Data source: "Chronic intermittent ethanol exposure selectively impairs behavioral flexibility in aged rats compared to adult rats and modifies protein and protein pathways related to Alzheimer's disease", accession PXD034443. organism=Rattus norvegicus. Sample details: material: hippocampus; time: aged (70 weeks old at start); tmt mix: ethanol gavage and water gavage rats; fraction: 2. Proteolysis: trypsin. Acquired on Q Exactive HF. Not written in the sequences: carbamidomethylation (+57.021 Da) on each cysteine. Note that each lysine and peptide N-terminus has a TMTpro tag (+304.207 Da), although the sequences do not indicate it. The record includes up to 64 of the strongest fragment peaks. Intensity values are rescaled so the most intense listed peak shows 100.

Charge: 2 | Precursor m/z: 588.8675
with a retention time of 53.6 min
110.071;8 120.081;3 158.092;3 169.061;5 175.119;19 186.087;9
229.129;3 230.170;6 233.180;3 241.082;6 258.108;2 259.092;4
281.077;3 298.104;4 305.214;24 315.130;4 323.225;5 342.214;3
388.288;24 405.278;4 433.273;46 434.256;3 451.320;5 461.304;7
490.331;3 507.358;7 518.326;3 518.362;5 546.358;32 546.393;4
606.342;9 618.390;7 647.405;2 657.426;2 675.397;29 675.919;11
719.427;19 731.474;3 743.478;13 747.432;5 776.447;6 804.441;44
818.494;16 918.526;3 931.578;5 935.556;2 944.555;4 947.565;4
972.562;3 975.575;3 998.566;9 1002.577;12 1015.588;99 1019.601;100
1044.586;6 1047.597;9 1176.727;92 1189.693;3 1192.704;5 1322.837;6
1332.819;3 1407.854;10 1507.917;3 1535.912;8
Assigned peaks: y1 at 175.12, y7 at 743.48, b1 at 434.26, b3 at 606.34, b4 at 719.43, b5 at 818.49, b6 at 931.58, y1-NH3 at 158.09, y2-NH3 at 229.13, y3-NH3 at 342.21, p at 1176.73, tag ion at 305.21
ID: EATLVLAR (85%)
Modified residues: only the fixed ones; Molecular formula: C46[13C]7H94N12[15N]2O15; Monoisotopic mass: 1175.7199 Da; Precursor mass error: +0.5 ppm; Explained intensity: 26%; Backbone bonds with an ion: 6 of 7; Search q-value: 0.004; Protein's organism: Rattus norvegicus; Neutral mass: 1175.720 Da; Stretches of unproven order: A2-T3